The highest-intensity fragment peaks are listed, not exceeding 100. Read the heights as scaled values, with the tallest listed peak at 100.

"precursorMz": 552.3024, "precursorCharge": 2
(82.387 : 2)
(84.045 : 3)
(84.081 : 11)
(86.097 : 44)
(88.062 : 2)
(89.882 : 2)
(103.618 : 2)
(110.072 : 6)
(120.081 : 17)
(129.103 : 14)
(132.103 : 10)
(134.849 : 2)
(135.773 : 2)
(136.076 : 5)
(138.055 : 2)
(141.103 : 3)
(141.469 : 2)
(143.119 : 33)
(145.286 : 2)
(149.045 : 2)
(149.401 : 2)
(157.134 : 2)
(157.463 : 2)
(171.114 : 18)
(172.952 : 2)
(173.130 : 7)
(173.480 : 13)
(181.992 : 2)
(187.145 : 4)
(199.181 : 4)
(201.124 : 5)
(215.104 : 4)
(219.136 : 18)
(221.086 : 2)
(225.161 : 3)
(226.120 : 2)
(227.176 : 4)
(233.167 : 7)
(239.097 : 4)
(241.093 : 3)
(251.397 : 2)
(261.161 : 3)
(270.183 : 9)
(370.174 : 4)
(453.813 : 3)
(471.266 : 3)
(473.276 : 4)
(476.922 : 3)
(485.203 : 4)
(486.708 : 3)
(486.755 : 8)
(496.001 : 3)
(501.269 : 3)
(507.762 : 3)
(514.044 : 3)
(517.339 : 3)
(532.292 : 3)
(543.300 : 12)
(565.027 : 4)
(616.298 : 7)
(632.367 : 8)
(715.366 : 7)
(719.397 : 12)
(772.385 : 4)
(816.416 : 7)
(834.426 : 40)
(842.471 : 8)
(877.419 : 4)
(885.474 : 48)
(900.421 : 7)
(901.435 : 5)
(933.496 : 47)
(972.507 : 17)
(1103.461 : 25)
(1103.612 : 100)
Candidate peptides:
1. GLVDSDKGISL, probability 0.99
Modified residues: none | Chemical formula: C47H82N12O18 | Intensity explained: 52% | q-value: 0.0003 | Residues whose order the peaks leave open: G1-L2
Identified fragments: y1 +L 132.103 | y2 +S 219.136 | y5 +KGI 517.339 | y6 +D 632.367 | y7 +S 719.397 | y8 +D 834.426 | y9 +V 933.496 | b2 +GL 171.114 | b3 +V 270.183 | b7 715.366 | b8 +G 772.385 | b9 +I 885.474 | b10 +S 972.507 | b10²⁺ 486.755 | y2-H2O 201.124 | y8-H2O 816.416 | a2 143.119 | prec-H2O²⁺ 543.300 | internal-VD 215.104 | imm K-NH3 84.081 | imm L/I 86.097

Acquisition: The sample derives from Homo sapiens. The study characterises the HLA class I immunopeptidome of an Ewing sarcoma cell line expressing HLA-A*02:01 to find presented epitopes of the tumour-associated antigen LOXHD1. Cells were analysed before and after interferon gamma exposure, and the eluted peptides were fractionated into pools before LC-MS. Conditions of this sample: run type: fraction series; strain: SK-N-MC expressing HLA-A*02:01; material: cells; health: Ewing sarcoma; treatment: untreated; extract: HLA class I peptides (bb7.2 immunoprecipitation); fraction: 1. Prep note: protease digestion skipped. MS instrument: Orbitrap Fusion.